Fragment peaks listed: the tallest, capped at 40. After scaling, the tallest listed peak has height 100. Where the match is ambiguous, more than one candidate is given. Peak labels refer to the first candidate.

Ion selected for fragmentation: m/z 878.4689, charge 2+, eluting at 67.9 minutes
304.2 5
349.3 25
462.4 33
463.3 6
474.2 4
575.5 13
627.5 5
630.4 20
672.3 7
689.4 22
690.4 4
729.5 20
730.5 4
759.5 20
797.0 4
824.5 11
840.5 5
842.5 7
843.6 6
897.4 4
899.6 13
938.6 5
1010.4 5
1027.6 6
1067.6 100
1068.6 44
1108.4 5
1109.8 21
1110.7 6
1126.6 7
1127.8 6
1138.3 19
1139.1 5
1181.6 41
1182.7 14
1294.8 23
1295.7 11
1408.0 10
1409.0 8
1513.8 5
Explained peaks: 474.2 y4+; 630.4 y6+ +GV; 729.5 y7+ +V; 842.5 y8+ +I; 899.6 y9+ +G; 1067.6 y11+ +PA; 1181.6 y12+ +N; 1294.8 y13+ +L; 1408.0 y14+ +I; 349.3 b2+ +[Carbamidomethyl]-YQ; 462.4 b3+ +I; 575.5 b4+ +L; 689.4 b5+ +N; 1027.6 b9+; 1126.6 b10+ +V; 824.5 y8-H2O+; 759.5 y15-H2O++; 840.5 b7-NH3+; 897.4 b8-NH3+; 1109.8 b10-NH3+; 463.3 b3+ isotope; 690.4 b5+ isotope; 730.5 y7+ isotope; 1068.6 y11+ isotope; 1110.7 b10-NH3+ isotope; 1182.7 y12+ isotope; 1295.7 y13+ isotope; 1409.0 y14+ isotope
Possible peptides: {"[Carbamidomethyl]-YQILNPAGIVGVDDPK": "40%"}
Neutral mass: 1754.923 Da

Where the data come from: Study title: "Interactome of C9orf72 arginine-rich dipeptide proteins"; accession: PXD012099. Origin (species): Drosophila melanogaster. Conditions of this sample: material: brain (adult neurons); genotype: elavGS-driven polyPR (90-100 repeats) with GSTAP tag; treatment: bait: polyPR; extract: tandem affinity purification (GSTAP). Digestion enzyme: trypsin. The instrument was LTQ Orbitrap Velos, and the fragmentation method was CID. Fragment tolerance: 0.5 m/z.